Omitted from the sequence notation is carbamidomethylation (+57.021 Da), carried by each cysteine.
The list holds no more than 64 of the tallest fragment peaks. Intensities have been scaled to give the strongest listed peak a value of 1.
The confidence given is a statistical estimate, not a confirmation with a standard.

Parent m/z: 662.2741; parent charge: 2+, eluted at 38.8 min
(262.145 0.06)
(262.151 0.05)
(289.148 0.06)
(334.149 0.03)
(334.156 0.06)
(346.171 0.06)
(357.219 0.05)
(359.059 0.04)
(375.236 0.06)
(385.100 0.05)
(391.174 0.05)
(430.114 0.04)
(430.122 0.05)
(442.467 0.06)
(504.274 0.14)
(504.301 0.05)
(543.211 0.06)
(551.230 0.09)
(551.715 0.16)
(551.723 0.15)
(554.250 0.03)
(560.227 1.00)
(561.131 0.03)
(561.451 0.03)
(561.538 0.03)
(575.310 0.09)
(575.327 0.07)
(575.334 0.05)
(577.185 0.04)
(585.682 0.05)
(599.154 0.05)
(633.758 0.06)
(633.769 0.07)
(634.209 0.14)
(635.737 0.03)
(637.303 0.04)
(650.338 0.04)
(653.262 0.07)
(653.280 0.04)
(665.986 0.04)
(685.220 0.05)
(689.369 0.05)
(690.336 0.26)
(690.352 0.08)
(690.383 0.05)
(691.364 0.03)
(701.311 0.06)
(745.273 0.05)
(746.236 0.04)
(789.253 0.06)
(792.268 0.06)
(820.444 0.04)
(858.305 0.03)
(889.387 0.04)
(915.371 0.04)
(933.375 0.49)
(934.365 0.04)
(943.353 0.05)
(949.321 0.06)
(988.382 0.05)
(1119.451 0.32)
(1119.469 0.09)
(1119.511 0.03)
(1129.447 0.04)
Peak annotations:
  262.151 y2 +SR
  375.236 y3 +I
  504.274 y4 +E
  575.310 y5 +A
  690.336 y6 +D
  933.375 y7 +Y(ph)
  1119.451 y8 +W
  560.227 y8^2+
  633.758 y9^2+ +F
  391.174 b3 +GFW
  634.209 b4 +Y(ph)
  949.321 b7 +DAE
  357.219 y3-H2O
  915.371 y7-H2O
  551.230 y8-H2O^2+
  551.715 y8-NH3^2+
  653.262 precursor-H2O^2+
  334.156 int FW
  430.114 int WY(ph)
  577.185 int FWY(ph)
Top hit: GFWY(ph)DAEISR
Certainty: 99%
Formula: C58H79N14O20P
Calculated monoisotopic mass: 1322.5333 Da
Mass error: +0.3 ppm
Intensity explained: 60%
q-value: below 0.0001
Protein: E3 ubiquitin-protein ligase UHRF1 (UHRF1, Q96T88)
Position in protein: 236-245
Organism: Homo sapiens
Measured neutral mass: 1322.534 Da
Residues whose order the peaks leave open: S9-R10

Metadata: The material is from Homo sapiens. Experimental condition: strain: HEK293T; material: cell lysate; extract: TiO2 phosphopeptide enrichment. Peptides were generated by digestion with trypsin.